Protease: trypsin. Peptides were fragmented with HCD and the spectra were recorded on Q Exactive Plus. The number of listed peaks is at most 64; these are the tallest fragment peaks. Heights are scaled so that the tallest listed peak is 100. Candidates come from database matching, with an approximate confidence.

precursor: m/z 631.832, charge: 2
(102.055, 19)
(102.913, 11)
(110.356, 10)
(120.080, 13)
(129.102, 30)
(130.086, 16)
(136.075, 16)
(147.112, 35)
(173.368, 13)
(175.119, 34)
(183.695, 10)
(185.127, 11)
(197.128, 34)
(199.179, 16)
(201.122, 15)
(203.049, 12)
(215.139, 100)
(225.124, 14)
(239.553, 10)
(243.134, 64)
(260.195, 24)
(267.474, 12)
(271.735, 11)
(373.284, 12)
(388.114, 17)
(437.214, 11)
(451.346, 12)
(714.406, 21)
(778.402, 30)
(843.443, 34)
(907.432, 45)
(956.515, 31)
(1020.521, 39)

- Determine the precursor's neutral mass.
  1261.649 Da; that is (m/z − 1.00728) times 2.

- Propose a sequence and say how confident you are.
  #1 ELLEEM(ox)EILK, 99%

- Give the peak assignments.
  215.139 a_2, 243.134 b_2, 907.432 y_7, 1020.521 y_8, 147.112 y_1, 843.443 y_7-CH4SO, 778.402 y_6, 129.102 y_1-H2O, 260.195 y_2, 102.055 a_1, 130.086 y_1-NH3, 225.124 b_2-H2O, 373.284 y_3

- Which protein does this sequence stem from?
  Serine/threonine-protein kinase MRCK beta (CDC42BPB, Q9Y5S2), residues 920 to 929.

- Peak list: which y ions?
  y1, y2, y3, y6, y7 and y8.

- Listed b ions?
  b2.

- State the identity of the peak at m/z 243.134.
  The ion b_2 accounts for m/z 243.134: the first 2 residues (EL), charge 1+.